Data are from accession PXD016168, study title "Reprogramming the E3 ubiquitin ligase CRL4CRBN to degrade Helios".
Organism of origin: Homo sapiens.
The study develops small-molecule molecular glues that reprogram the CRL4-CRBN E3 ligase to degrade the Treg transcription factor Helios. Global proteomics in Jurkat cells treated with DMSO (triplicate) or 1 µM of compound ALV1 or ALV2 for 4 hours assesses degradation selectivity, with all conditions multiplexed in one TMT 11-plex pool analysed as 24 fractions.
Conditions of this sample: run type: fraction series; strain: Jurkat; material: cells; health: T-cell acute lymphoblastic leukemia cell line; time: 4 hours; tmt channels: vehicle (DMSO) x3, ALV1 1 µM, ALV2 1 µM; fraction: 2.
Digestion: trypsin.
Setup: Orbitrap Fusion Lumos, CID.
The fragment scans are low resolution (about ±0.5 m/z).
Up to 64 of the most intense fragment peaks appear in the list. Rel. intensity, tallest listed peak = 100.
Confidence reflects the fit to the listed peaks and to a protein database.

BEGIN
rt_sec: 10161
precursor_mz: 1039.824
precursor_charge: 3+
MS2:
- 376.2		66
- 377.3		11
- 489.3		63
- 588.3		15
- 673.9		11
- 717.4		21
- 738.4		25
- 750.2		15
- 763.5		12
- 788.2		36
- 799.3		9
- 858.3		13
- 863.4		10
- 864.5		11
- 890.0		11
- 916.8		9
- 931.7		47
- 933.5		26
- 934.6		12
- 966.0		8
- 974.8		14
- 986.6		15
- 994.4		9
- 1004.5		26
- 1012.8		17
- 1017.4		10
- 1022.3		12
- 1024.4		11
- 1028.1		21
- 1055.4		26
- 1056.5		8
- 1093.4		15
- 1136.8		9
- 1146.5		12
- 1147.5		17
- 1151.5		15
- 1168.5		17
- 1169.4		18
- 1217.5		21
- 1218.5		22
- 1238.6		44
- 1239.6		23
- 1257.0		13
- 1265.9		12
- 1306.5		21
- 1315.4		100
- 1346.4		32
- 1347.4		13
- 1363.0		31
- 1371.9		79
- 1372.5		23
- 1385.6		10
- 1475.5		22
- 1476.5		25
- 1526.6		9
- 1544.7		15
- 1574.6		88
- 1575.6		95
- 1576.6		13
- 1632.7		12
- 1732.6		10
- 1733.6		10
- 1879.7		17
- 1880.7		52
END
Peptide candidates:
* [+229.1629]-NWDQEDEAEEVGTFSM[+15.9949]ASEEVLK[+229.1629], probability 99%
Mods: a TMT 6/10/11-plex tag on the N-terminus, oxidation on M16 and a TMT 6/10/11-plex tag on K23; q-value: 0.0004; Protein: Nuclear pore complex protein Nup50 (NUP50, Q9UKX7); Location: 14-36
Peak assignments:
376.2  y1
377.3  y1 13C
489.3  y2
588.3  y3
673.9  b9++
717.4  y4
738.4  b10++
763.5  y12-H2O++
788.2  b11++
931.7  b14-H2O++
933.5  y6
934.6  y6 13C
986.6  y16++
1004.5  y7
1017.4  b6
1093.4  b17++
1136.8  b18++
1146.5  b7
1151.5  y8
1217.5  b8
1238.6  y9
1239.6  y9 13C
1265.9  b20++
1315.4  b21++
1346.4  b9
1347.4  b9 13C
1371.9  b22++
1385.6  y10
1475.5  b10
1574.6  b11
1575.6  b11 13C
1732.6  b13
1733.6  b13 13C
1879.7  b14